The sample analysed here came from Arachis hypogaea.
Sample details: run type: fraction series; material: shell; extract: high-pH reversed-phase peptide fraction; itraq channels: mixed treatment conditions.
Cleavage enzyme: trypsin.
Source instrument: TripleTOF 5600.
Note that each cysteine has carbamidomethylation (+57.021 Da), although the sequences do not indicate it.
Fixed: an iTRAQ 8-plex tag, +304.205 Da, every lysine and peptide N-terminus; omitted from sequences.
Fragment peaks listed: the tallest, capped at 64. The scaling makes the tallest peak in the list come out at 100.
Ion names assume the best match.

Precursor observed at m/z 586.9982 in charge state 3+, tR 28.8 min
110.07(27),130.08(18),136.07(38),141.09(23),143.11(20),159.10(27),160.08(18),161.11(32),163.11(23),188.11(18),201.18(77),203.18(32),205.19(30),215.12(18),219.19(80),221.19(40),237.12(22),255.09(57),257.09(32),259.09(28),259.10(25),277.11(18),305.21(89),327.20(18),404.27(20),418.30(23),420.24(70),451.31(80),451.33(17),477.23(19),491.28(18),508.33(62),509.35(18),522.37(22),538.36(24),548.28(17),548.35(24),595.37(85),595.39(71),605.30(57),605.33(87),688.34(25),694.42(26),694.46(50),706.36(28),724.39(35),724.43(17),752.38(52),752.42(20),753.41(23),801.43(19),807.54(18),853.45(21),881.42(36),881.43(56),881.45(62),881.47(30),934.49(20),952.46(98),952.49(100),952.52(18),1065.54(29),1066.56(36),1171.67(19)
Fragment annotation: 952.46 (b7+), 305.21 (whole tag), 595.37 (y3+), 451.31 (y1+), 420.24 (b1+), 508.33 (y2+), 881.43 (b6+), 752.38 (b5+), 724.39 (a5+), 1065.54 (b8+), 807.54 (y5+), 491.28 (b2+)
Leading candidate: DAGGFEALVSGK (99%)
Explained intensity: 29%
Bond coverage: 9 of 11
Observed mass: 1757.973 Da
Residues the ladder does not order: G3-F5